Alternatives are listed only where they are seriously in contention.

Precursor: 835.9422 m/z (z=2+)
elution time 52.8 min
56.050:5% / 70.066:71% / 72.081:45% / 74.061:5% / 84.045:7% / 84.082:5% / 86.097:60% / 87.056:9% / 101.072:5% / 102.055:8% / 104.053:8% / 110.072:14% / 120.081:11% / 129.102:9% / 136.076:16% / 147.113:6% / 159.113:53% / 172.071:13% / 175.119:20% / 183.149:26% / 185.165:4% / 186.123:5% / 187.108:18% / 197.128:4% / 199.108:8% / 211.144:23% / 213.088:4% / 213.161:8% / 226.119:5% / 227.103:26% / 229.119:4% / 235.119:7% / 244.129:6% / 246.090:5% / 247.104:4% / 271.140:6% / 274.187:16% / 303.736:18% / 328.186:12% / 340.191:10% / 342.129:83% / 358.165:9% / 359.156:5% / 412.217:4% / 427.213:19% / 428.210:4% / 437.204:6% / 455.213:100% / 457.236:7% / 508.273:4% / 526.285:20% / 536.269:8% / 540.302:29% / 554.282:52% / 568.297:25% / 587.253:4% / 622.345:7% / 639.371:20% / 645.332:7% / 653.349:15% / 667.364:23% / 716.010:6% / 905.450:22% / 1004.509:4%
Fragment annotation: 175.119: y1 +R, 274.187: y2 +V, 645.332: y6, 905.450: y8 +PY, 1004.509: y9 +V, 211.144: b2 +LP, 455.213: b4 +ED, 568.297: b5 +L, 667.364: b6 +V, 437.204: b4-18, 183.149: a2, 540.302: a5, 639.371: a6, 185.165: internal LV-28, 197.128: internal VP, 199.108: internal PE-28, 213.161: internal LV, 227.103: internal PE, 229.119: internal DL, 328.186: internal DLV, 342.129: internal PED, 554.282: internal PEDLV, 653.349: internal PEDLVV, 70.066: imm. P, 72.081: imm. V, 84.045: imm. E-18, 86.097: imm. L/I, 101.072: imm. Q, 102.055: imm. E, 136.076: imm. Y
Best hit: LPEDLVVPYGGQEVR
Posterior probability: 0.99
Runners-up: none
Modifications: none | Elemental formula: C75H119N19O24 | Calculated mass: 1669.8675 Da | Bond coverage: 8 of 14 | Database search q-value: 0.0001 | Neutral mass: 1669.870 Da

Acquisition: Sample species: Fructobacillus tropaeoli. Experimental condition: strain: CRL 2034; material: cell-free extract; medium: MRSf; time: 24 h growth; extract: size-exclusion chromatography selenium peak fraction, trypsin digest. The proteins were cleaved with trypsin. Which instrument and fragmentation? Q Exactive HF and HCD.